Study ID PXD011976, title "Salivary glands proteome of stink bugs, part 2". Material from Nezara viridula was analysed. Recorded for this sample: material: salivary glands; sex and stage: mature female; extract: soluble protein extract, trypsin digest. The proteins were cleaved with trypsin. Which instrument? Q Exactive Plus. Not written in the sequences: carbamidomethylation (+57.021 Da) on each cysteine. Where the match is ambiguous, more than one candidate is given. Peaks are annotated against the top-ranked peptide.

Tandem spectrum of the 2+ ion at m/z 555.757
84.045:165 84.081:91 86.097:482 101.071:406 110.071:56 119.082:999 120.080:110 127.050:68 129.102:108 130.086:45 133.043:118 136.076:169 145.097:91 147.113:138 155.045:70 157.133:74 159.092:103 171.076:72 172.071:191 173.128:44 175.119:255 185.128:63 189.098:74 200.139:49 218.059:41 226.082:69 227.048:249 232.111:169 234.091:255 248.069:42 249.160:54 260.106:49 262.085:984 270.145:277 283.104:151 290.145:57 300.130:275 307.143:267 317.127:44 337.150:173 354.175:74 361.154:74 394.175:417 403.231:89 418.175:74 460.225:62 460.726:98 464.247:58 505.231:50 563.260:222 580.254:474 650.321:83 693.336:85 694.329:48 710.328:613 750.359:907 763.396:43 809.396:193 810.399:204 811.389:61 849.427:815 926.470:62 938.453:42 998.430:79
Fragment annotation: 147.113 (y1 +K), 307.143 (y2 +C), 394.175 (y3 +S), 580.254 (y4 +W), 693.336 (y5 +I), 750.359 (y6 +G), 849.427 (y7 +V), 505.231 (y8(2+) +C), 262.085 (b2 +TC), 361.154 (b3 +V), 418.175 (b4 +G), 129.102 (y1-H2O), 130.086 (y1-NH3), 234.091 (a2), 232.111 (internal CV-CO), 248.069 (internal SC), 260.106 (internal CV), 317.127 (internal CVG), 84.081 (K-NH3 immonium), 86.097 (L/I immonium), 133.043 (C(cam) immonium), 159.092 (W immonium)
Top candidate: TCVGIWSCK (confidence 99%)
Modified residues: only the fixed ones; Monoisotopic mass: 1109.4998 Da; Explained intensity: 48%; Cleavages seen: 8 of 8; Source protein: 60S ribosomal protein L37a (NEZAVI_LOCUS9431, A0A9P0HE27); Location: 50-58; Observed mass: 1109.499 Da; Order taken from the database: none